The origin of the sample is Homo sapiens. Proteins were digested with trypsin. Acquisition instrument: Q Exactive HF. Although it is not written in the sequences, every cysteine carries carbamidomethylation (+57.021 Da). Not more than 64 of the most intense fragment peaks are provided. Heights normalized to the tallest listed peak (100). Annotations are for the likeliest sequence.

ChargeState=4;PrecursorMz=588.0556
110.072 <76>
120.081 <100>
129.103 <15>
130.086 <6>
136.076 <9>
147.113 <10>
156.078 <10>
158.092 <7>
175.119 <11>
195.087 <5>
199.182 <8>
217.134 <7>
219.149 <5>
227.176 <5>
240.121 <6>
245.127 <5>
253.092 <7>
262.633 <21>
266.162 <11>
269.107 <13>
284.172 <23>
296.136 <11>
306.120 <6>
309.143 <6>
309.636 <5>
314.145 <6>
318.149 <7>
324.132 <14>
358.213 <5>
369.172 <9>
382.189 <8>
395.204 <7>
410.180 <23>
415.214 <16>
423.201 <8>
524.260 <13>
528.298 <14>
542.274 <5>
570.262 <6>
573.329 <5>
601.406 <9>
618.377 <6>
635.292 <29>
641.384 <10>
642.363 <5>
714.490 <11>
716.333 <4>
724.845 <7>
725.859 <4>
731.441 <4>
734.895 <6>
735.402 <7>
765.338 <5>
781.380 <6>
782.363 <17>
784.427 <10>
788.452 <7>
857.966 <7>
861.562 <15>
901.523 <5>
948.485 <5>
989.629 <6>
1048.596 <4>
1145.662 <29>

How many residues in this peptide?
Residue count: 21.

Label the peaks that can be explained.
147.113  y1
284.172  y2
415.214  y3
528.298  y4
641.384  y5
788.452  y6
1048.596  y8
1145.662  y9
573.329  y9(2+)
734.895  y12(2+)
784.427  y13(2+)
857.966  y14(2+)
296.136  b3
410.180  b5
635.292  b7
318.149  b7(2+)
782.363  b8
724.845  b14(2+)
781.380  b15(2+)
129.103  y1-H2O
130.086  y1-NH3
266.162  y2-H2O
309.143  b7-H2O(2+)
309.636  b7-NH3(2+)
765.338  b8-NH3
716.333  b14-NH3(2+)
195.087  internal-GH
199.182  internal-LI-CO
227.176  internal-LI
253.092  internal-DH
269.107  internal-MH
324.132  internal-ADH
358.213  internal-PFL
382.189  internal-HPF
423.201  internal-VADH
110.072  immonium H
120.081  immonium F
735.402  y12(2+) isotope

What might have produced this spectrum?
TGHGGPQFVADHPFLFLIMHK [secure]